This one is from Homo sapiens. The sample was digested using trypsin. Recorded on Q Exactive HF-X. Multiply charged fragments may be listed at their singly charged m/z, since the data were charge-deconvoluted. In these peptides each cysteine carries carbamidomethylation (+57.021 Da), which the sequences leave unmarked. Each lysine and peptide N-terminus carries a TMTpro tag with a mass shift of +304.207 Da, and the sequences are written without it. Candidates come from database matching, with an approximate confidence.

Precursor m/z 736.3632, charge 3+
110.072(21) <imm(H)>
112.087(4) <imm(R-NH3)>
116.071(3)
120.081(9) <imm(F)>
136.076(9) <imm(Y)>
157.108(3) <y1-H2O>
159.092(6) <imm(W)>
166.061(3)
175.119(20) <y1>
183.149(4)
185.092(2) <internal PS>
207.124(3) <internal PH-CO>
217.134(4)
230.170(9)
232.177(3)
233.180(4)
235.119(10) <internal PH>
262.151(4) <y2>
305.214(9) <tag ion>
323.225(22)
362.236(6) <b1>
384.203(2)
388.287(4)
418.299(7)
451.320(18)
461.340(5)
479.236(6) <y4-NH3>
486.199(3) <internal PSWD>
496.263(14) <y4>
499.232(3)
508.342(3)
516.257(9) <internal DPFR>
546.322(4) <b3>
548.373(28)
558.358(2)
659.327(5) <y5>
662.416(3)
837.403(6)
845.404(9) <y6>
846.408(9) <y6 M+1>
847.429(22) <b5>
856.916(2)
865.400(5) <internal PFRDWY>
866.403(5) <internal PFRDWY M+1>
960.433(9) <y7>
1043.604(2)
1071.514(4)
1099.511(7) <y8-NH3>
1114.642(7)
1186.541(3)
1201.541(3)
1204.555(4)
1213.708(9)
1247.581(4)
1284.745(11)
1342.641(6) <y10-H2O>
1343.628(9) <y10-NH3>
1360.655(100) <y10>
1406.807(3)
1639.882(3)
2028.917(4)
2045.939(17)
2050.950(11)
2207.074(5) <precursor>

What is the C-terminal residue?
R, arginine.

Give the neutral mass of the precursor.
2206.068 Da [(m/z − 1.00728) × 3].

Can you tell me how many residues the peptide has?
It contains 15 residues.

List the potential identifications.
GPSWDPFRDWYPHSR
Reliability: 0.99